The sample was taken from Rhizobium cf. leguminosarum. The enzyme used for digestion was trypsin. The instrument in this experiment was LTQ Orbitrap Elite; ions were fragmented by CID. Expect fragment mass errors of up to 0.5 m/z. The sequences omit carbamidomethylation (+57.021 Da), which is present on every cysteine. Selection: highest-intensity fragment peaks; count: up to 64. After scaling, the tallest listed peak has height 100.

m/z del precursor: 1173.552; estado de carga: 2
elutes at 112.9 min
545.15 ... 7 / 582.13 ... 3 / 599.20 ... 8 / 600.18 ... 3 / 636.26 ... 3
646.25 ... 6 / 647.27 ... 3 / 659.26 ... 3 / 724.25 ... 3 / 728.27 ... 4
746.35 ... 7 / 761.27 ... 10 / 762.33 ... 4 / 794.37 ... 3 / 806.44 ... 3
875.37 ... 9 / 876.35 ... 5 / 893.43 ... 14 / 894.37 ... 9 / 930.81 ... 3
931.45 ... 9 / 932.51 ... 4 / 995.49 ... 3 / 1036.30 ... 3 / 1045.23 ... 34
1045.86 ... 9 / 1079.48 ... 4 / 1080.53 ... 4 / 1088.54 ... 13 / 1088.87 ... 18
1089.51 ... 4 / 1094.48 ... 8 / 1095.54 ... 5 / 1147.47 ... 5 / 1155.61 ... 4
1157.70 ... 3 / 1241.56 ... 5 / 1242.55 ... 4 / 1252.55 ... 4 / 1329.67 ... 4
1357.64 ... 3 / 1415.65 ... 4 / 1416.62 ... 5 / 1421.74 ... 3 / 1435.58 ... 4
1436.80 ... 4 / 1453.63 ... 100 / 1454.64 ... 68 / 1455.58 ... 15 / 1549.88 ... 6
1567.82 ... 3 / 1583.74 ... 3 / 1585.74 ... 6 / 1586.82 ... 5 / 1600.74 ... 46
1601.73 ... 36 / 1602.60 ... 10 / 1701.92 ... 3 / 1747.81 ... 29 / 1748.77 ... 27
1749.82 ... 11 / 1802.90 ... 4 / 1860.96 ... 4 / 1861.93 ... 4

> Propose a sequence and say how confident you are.
1) VASPMIFFPDFYGIDTPDADK | 0.99

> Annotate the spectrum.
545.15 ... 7 y5 / 582.13 ... 3 n/a / 599.20 ... 8 b6 / 600.18 ... 3 b6 iso1 / 636.26 ... 3 n/a
646.25 ... 6 y6 / 647.27 ... 3 y6 iso1 / 659.26 ... 3 n/a / 724.25 ... 3 n/a / 728.27 ... 4 b7-H2O
746.35 ... 7 b7 / 761.27 ... 10 y7 / 762.33 ... 4 y7 iso1 / 794.37 ... 3 n/a / 806.44 ... 3 n/a
875.37 ... 9 b8-H2O / 876.35 ... 5 n/a / 893.43 ... 14 b8 / 894.37 ... 9 b8 iso1 / 930.81 ... 3 y16^2
931.45 ... 9 y9 / 932.51 ... 4 y9 iso1 / 995.49 ... 3 n/a / 1036.30 ... 3 n/a / 1045.23 ... 34 y18^2
1045.86 ... 9 n/a / 1079.48 ... 4 n/a / 1080.53 ... 4 n/a / 1088.54 ... 13 n/a / 1088.87 ... 18 y19^2
1089.51 ... 4 n/a / 1094.48 ... 8 y10 / 1095.54 ... 5 y10 iso1 / 1147.47 ... 5 n/a / 1155.61 ... 4 n/a
1157.70 ... 3 n/a / 1241.56 ... 5 y11 / 1242.55 ... 4 y11 iso1 / 1252.55 ... 4 b11 / 1329.67 ... 4 n/a
1357.64 ... 3 n/a / 1415.65 ... 4 b12 / 1416.62 ... 5 n/a / 1421.74 ... 3 n/a / 1435.58 ... 4 y13-H2O
1436.80 ... 4 n/a / 1453.63 ... 100 y13 / 1454.64 ... 68 y13 iso1 / 1455.58 ... 15 n/a / 1549.88 ... 6 n/a
1567.82 ... 3 b14-H2O / 1583.74 ... 3 y14-NH3 / 1585.74 ... 6 b14 / 1586.82 ... 5 b14 iso1 / 1600.74 ... 46 y14
1601.73 ... 36 y14 iso1 / 1602.60 ... 10 n/a / 1701.92 ... 3 n/a / 1747.81 ... 29 y15 / 1748.77 ... 27 y15 iso1
1749.82 ... 11 n/a / 1802.90 ... 4 n/a / 1860.96 ... 4 y16 / 1861.93 ... 4 y16 iso1

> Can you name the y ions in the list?
y5, y6, y7, y9, y10, y11, y13, y14, y15, y16, y18 and y19.

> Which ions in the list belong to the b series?
b6, b7, b8, b11, b12 and b14.